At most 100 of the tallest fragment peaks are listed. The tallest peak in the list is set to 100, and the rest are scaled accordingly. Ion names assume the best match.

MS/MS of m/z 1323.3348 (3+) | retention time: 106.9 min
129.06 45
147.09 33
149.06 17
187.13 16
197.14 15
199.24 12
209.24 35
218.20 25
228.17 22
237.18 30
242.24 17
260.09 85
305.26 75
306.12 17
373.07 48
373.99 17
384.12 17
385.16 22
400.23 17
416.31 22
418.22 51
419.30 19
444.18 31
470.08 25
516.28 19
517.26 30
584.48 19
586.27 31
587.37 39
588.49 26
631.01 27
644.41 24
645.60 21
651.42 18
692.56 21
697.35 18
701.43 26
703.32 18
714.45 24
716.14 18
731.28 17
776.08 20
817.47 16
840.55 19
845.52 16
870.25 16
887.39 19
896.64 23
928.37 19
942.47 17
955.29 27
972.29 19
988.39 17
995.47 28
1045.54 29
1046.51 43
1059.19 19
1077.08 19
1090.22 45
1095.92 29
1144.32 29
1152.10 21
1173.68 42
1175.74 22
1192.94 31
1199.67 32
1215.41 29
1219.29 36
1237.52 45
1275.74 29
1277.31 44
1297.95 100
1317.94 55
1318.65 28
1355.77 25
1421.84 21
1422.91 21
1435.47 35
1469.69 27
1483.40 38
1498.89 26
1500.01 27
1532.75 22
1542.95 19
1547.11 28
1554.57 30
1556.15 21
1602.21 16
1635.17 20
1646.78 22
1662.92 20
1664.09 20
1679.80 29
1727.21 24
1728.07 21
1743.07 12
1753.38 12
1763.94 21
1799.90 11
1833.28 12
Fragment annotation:
* 147.09 = y1
* 218.20 = y2
* 305.26 = y3
* 418.22 = y4
* 517.26 = y5
* 701.43 = y7
* 1045.54 = y10
* 1173.68 = y11
* 587.37 = y11 2+
* 1421.84 = y13
* 776.08 = y14 2+
* 1679.80 = y15
* 840.55 = y15 2+
* 1090.22 = y20 2+
* 1277.31 = y23 2+
* 1498.89 = y27 2+
* 1662.92 = y30 2+
* 1727.21 = y31 2+
* 1152.10 = y31 3+
* 1199.67 = y33 3+
* 260.09 = b2
* 373.07 = b3
* 444.18 = b4
* 731.28 = b7
* 995.47 = b18 2+
* 129.06 = y1-H2O
* 400.23 = y4-H2O
* 703.32 = a7
* 644.41 = b6 or b12 2+
* 373.99 = b3 isotope
* 419.30 = y4 isotope
* 1422.91 = y13 isotope
Top hit: MQLAAESLQEADKWSTLSADIEETFKTQDIAVISAK (confident)
Modified residues: none
Elemental formula: C173H279N43O61S
Theoretical neutral mass: 3966.9772 Da
Error: +1.3 ppm
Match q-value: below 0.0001
Protein's organism: Homo sapiens
Observed mass: 3966.983 Da
Order not shown by the fragments: M1-Q2, L8-Q9, E10-K13, W14-T16, L17-S18, A19-I21, T24-F25, T27-D29, I30-A31

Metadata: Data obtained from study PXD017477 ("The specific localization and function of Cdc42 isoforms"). Sampled organism(s): Homo sapiens. Sample details: strain: HEK; material: cell lysate; extract: GFP-Trap immunoprecipitation, on-bead trypsin/LysC digest; time: 2 days after transfection. Proteolysis: trypsin. Fragmentation: HCD; instrument: Orbitrap Fusion. Fragment m/z values are accurate only to about 0.5.